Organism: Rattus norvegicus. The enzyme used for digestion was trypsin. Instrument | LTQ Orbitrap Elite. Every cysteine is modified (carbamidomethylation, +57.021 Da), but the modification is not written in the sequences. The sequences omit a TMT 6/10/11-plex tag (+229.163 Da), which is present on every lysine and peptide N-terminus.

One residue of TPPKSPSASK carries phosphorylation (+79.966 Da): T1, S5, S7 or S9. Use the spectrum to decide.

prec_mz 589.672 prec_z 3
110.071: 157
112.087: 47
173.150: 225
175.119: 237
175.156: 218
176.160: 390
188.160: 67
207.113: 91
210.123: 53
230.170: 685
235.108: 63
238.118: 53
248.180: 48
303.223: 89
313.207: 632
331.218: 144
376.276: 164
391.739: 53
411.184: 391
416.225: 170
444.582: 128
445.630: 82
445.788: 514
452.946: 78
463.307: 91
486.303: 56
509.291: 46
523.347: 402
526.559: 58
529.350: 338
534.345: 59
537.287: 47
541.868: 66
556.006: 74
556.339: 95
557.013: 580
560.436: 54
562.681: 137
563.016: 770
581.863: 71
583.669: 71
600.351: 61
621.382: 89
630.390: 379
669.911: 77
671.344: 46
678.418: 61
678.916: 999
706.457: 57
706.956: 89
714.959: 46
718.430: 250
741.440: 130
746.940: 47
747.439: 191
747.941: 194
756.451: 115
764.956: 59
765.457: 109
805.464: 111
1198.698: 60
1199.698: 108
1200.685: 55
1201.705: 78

T1 is the site: T(ph)PPKSPSASK. Fits T1, not S5: b_1 at 411.184, y_8++ at 630.390 and y_9++ at 678.916. The evidence from b_1 at 411.184, y_8++ at 630.390 and y_9++ at 678.916 fits T1 and not S7. A modification at T1 accounts for b_1 at 411.184, y_8++ at 630.390 and y_9++ at 678.916, whereas one at S9 does not.

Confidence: 99%
Interpreted peaks: {"376.28": "y_1", "463.31": "y_2", "534.35": "y_3", "621.38": "y_4", "718.43": "y_5", "805.46": "y_6", "581.86": "y_7++", "630.39": "y_8++", "678.92": "y_9++", "452.95": "y_9+++", "411.18": "b_1", "669.91": "y_9-H2O++", "557.01": "p-H3PO4+++", "583.67": "p-H2O+++", "230.17": "intact tag"}